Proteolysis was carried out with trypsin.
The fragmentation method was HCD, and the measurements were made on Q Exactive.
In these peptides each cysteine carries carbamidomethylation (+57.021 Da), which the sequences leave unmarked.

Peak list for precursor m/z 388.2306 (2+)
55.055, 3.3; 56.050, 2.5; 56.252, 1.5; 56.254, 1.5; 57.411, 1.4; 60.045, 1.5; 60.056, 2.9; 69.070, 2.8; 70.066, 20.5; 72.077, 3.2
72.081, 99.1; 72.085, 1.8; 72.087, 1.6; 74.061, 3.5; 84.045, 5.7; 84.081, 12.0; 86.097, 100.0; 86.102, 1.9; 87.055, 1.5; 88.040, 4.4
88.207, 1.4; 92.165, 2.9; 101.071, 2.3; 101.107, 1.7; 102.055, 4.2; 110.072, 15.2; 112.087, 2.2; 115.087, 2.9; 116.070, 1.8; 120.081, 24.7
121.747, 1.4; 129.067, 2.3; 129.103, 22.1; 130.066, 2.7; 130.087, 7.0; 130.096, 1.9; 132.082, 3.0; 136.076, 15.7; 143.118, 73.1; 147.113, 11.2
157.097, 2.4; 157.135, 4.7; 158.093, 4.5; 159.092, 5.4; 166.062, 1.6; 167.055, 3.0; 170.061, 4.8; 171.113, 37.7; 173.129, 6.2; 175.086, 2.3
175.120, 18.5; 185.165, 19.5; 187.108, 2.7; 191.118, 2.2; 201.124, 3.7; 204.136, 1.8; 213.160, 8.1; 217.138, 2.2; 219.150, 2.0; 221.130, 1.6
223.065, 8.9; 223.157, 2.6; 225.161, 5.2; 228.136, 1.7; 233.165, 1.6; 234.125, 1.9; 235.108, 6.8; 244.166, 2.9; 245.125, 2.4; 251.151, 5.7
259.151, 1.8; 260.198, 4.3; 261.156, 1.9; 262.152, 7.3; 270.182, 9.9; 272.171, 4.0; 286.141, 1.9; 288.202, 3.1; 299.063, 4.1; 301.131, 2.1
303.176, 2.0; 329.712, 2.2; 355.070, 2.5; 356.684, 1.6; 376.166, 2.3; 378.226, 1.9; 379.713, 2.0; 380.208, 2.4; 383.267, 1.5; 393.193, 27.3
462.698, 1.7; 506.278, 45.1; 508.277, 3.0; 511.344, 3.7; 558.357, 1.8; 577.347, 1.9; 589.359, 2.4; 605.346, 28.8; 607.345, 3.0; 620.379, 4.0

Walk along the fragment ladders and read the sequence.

The 2+ precursor ion, m/z 388.2306, has neutral mass 774.447 Da.

The y series is read from the C-terminus and starts from water plus a proton (19.018):
y1 175.120: +156.102 = R
y2 262.152: +87.032 = S
y3 393.193: +131.041 = M
y4 506.278: +113.085 = L/I
y5 605.346: +99.068 = V
Remainder from the last y ion to MH+: 170.11 = a gap (could be A + V, or G + L/I, in either order)

From the N-terminus, the b series, with one proton (1.007) as its origin:
b2 171.113: +170.106 = a gap (could be A + V, or G + L/I, in either order)
b3 270.182: +99.069 = V
b4 383.267: +113.085 = L/I
From the last b ion to the whole peptide (MH+ - H2O): 374.18 = an open gap

Result: <170.106>VLMSR, incomplete where a mass is shown. Leu and Ile weigh the same, so both are written L.

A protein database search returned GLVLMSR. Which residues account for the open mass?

GL accounts for the 170.106 gap (calc. 170.106).
Peptide mass: 774.442 Da (calculated).

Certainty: almost certain
Peak labels: {"175.12": "y1 +R", "262.15": "y2 +S", "393.19": "y3 +M", "506.28": "y4 +L", "605.35": "y5 +V", "303.18": "y5^2", "171.11": "b2 +GL", "270.18": "b3 +V", "383.27": "b4 +L", "158.09": "y1-17", "245.13": "y2-17", "376.17": "y3-17", "143.12": "a2", "379.71": "precursor-17^2", "185.17": "internal-LV-28", "213.16": "internal-LV", "60.05": "immonium S", "72.08": "immonium V", "86.10": "immonium L/I", "112.09": "immonium R-17"}